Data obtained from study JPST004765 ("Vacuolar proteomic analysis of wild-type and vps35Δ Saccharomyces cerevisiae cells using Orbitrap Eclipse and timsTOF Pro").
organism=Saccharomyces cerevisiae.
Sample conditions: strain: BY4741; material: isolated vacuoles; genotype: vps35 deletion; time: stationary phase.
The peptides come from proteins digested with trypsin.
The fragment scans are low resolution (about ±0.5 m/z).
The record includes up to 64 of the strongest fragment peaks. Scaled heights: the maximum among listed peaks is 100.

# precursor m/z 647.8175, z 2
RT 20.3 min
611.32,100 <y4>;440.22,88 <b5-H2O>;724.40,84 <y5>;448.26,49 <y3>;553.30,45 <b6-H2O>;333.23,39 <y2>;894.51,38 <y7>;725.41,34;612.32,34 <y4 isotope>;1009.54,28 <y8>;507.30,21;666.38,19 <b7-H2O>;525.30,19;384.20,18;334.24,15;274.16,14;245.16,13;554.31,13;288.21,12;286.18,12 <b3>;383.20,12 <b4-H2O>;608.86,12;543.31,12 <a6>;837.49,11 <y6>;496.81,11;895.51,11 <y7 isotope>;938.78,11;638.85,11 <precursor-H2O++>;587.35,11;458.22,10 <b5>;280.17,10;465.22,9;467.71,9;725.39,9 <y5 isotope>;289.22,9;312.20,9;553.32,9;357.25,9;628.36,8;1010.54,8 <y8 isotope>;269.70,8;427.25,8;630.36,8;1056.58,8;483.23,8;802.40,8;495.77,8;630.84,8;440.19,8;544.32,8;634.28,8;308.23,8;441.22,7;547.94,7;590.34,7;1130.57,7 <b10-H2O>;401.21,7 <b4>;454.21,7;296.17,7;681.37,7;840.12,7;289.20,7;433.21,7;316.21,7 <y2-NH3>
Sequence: EGVDGLLYN[Deamidated]WK - confident
Mods: deamidation on N9
Chemical formula: C60H87N13O19
Matched intensity: 59%
Bonds covered: 7 of 10
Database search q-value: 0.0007
Organism: Saccharomyces cerevisiae
Order not fixed by the main ion series: E1-V3, W10-K11